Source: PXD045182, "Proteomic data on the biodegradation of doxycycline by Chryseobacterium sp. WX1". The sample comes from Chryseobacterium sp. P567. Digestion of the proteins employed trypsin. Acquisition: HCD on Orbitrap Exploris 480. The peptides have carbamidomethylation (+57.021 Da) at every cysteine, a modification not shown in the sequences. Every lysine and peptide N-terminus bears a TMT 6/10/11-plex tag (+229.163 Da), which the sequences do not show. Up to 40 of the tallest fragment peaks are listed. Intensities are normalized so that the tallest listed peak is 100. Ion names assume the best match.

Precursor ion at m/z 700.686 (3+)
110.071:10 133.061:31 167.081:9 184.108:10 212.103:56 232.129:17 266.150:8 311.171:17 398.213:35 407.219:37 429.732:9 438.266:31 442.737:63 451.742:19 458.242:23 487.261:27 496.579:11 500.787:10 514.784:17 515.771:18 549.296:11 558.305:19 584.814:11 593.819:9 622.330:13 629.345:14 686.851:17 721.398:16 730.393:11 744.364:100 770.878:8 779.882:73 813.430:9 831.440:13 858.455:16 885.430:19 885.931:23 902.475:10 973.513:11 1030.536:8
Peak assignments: {"y1": 133.061, "y2": 232.129, "b2": 438.266, "b4": 721.398, "b5": 858.455, "b5 2+": 429.732, "b6 2+": 458.242, "b7 2+": 514.784, "b8 2+": 558.305, "b9 2+": 593.819, "b10 2+": 622.330, "b11 2+": 686.851, "b12 2+": 744.364, "b13 2+": 779.882, "b15 2+": 885.430, "b8-H2O 2+": 549.296, "b9-H2O 2+": 584.814, "b13-H2O 2+": 770.878, "internal-PN-CO": 184.108, "internal-PN": 212.103, "internal-PNV": 311.171, "immonium H": 110.071, "b15 2+ M+1": 885.931}
Possible sequences:
1. AHPWHGISAGEDAPNVVN [99%]
PTMs: only the fixed ones; Chemical formula: C90[13C]4H139N26[15N]O28; Calculated mass: 2099.0387 Da; Cleavages seen: 14 of 17; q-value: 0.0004; Measured neutral mass: 2099.036 Da; Residues the ladder does not order: A1-H2, P3-W4, P14-N15